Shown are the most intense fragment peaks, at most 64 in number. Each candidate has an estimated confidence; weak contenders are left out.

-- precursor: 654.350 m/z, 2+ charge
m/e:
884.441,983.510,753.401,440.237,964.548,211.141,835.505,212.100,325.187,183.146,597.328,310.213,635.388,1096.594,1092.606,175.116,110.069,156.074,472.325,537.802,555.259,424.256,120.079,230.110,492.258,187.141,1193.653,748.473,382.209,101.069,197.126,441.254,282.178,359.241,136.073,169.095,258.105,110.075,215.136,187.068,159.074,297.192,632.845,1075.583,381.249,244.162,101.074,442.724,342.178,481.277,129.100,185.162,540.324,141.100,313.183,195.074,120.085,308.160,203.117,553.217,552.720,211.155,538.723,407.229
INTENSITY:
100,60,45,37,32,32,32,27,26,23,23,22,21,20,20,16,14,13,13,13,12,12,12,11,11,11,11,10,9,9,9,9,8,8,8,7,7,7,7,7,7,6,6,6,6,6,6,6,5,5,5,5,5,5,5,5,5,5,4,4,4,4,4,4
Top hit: [+43.0058]-APLVMVVDHQR
Probability: 75%
Could also be: none
Neutral mass: 1306.685 Da
Ions assigned: imm. H 110.069 | a3 297.192 | internal PLV 310.213 | b3 325.187 | b4 424.256 | y3 440.237 | internal PLVM 441.254 | y7^2 442.724 | y8^2 492.258 | internal PLVMV 540.324 | y4 555.259 | y10^2 597.328 | y6 753.401 | y7 884.441 | y8 983.510 | y9 1096.594 | y10 1193.653

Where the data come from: Protease for the digest: trypsin. Precursors were fragmented using HCD.